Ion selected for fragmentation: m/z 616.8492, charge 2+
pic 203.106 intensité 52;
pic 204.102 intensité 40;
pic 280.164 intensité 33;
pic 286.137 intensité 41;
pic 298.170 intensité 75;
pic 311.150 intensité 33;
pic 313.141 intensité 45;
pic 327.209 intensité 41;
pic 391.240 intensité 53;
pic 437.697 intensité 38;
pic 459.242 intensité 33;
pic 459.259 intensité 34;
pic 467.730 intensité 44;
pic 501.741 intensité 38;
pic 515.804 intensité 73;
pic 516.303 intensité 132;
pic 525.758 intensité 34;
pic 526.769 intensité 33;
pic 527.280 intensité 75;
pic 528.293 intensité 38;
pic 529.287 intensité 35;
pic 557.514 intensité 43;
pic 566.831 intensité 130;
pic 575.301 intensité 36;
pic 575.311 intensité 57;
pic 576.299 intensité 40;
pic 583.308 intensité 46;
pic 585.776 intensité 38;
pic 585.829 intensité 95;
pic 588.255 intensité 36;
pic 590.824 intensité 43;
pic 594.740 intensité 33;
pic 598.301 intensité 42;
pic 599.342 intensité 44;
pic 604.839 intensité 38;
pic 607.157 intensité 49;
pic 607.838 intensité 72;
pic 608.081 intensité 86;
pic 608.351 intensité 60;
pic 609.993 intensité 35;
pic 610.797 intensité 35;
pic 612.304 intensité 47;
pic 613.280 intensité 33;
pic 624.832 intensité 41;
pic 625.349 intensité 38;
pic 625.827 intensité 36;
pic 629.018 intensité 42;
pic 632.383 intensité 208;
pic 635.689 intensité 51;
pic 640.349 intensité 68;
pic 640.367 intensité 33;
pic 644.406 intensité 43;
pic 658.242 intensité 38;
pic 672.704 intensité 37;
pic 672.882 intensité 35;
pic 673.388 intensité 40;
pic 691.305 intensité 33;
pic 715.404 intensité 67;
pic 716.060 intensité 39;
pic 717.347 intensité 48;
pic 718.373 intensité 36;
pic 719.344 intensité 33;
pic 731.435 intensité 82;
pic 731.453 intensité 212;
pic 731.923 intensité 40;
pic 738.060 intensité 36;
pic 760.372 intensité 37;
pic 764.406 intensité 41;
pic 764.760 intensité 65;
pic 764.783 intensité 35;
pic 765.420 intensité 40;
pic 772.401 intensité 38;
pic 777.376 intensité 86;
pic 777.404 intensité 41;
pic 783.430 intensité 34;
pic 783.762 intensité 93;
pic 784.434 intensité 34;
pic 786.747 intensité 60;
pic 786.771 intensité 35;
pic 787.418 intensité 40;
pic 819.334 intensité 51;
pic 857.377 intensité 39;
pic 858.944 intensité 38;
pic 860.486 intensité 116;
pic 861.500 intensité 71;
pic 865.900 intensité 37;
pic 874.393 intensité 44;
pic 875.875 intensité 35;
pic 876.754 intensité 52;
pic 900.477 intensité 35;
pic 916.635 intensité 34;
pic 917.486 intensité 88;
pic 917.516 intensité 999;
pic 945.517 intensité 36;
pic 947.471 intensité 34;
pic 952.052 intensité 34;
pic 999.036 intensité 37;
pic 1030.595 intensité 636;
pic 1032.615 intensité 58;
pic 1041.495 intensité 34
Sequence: TTIGEVQLLMK
Estimated confidence: 99%
PTMs: none
Molecular formula: C54H97N13O17S
Calculated monoisotopic mass: 1231.6846 Da
Bonds covered: 6 of 10
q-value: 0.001
Organism: Candidatus Lokiarchaeum
Observed mass: 1231.684 Da
Stretches of unproven order: Q7-L8, L9-K11
Interpreted peaks:
y8+ 917.516
y9+ 1030.595
y6+ 731.453
y5+ 632.383
y7+ 860.486
y9++ 515.804
p-H2O++ 607.838
y3+ 391.240
b2+ 203.106
b6-H2O+ 583.308
y8-NH3+ 900.477
y8++ 459.259

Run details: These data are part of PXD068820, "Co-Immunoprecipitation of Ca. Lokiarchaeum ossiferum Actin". Material from Candidatus Lokiarchaeum ossiferum was analysed. Experimental condition: material: formaldehyde-crosslinked cell lysate; treatment: anti-Lokiactin antibody pull-down; extract: immunoprecipitation, on-bead digest. The peptides come from proteins digested with trypsin. The mass spectrometer was timsTOF HT.